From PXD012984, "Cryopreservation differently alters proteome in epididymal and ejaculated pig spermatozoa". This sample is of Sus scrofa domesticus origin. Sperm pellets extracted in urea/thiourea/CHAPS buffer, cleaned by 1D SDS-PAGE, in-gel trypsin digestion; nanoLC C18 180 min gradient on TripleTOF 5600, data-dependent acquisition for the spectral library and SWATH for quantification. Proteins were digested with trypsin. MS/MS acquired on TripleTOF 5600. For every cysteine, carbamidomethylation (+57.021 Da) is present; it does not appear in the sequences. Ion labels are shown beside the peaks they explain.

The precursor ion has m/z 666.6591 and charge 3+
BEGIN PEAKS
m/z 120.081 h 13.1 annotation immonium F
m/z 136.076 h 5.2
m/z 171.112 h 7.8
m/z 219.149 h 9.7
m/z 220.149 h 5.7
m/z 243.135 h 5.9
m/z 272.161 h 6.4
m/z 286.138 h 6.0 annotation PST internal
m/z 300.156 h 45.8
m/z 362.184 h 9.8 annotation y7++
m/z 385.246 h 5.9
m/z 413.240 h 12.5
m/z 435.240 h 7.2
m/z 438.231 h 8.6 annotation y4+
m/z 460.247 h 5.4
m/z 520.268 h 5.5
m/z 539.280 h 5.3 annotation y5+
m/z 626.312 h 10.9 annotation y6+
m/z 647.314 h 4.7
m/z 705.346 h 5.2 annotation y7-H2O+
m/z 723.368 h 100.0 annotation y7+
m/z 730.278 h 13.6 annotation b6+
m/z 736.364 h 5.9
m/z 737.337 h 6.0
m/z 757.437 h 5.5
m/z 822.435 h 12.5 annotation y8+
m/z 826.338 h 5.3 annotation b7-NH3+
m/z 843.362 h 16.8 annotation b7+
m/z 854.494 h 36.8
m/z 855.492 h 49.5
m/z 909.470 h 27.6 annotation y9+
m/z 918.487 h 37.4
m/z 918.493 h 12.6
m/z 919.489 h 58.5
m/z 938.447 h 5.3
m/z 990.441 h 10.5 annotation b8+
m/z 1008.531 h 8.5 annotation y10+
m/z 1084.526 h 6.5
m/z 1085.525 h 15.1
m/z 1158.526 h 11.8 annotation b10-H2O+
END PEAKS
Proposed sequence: WDGDQQLFVSVPSTFSGK (confidence 0.99)
Theoretical neutral mass: 1996.9531 Da
Observed mass: 1996.955 Da